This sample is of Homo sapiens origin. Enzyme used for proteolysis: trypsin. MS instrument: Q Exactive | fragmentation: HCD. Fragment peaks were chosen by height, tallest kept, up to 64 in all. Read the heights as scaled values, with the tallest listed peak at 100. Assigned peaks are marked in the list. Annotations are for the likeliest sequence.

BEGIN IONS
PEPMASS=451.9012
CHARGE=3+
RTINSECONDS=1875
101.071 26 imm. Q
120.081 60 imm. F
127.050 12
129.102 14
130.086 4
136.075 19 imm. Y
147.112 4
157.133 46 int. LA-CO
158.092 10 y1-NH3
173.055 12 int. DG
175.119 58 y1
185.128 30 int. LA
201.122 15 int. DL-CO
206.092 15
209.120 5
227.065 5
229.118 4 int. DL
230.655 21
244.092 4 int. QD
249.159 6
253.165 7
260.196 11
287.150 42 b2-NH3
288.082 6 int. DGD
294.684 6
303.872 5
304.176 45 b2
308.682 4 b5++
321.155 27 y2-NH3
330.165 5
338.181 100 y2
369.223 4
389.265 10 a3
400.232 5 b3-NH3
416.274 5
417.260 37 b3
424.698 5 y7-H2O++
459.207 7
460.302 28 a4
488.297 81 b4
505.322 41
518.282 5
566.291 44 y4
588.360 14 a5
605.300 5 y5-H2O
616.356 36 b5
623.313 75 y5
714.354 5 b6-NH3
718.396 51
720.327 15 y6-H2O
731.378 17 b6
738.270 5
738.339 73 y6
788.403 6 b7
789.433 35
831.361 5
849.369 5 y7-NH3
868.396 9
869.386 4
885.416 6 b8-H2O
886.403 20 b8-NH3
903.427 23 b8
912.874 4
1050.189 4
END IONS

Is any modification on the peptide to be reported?
No modifications to list.

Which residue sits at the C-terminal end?
Arginine (R)

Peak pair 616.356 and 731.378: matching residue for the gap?
Difference 115.022, in line with aspartate (D) (residue mass 115.027).

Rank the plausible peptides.
FRLAQDGDLYR
P(correct): 99%

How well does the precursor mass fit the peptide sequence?
Calculation gives m/z 451.9018, hence an error of -1.4 ppm.

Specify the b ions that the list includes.
b2, b3, b4, b5, b6, b7 and b8.

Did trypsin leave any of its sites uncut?
The chain stayed uncut after R2, which makes 1.

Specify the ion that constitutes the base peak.
For m/z 338.181, the assignment is y2: the last 2 residues (YR), charge 1+.